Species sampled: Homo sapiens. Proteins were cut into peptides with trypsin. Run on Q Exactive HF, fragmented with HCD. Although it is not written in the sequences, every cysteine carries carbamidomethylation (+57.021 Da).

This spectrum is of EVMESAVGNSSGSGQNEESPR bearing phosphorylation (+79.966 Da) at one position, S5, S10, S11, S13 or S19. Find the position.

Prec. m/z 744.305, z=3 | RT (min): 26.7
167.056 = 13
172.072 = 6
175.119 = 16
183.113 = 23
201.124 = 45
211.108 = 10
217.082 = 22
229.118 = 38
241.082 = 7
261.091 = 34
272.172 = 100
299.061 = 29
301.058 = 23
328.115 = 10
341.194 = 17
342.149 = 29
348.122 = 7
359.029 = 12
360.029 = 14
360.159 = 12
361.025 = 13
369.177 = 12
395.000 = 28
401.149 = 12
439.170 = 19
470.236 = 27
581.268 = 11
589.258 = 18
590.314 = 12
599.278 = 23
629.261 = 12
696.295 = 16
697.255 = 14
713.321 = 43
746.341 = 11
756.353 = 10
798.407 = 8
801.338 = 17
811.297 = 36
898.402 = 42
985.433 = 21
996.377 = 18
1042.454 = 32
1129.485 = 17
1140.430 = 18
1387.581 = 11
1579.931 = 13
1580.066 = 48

The fragment evidence, y3 at 439.170, y6 at 811.297 and y8 at 996.377, agrees with S19 but not with S13. Compatible with y3 at 439.170, y6 at 811.297 and y8 at 996.377: S19. Not compatible: S11. Ion evidence (y3 at 439.170, y6 at 811.297 and y8 at 996.377) fits S19, not S10. Answer: S19 (EVMESAVGNSSGSGQNEES(ph)PR).

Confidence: 0.99
Peak identities: int GN at 172.072, y1 at 175.119, a2 at 201.124, b2-H2O at 211.108, int ES at 217.082, b2 at 229.118, int ME at 261.091, y2 at 272.172, y3-H3PO4 at 341.194, b3-H2O at 342.149, int MES at 348.122, b3 at 360.159, y3 at 439.170, y4-H3PO4 at 470.236, y5-H3PO4 at 599.278, b6-H2O at 629.261, y5 at 697.255, y6-H3PO4 at 713.321, b7 at 746.341, y6 at 811.297, y8-H3PO4 at 898.402, y9-H3PO4 at 985.433, y8 at 996.377, y10-H3PO4 at 1042.454, y11-H3PO4 at 1129.485, y10 at 1140.430, y14-H3PO4 at 1387.581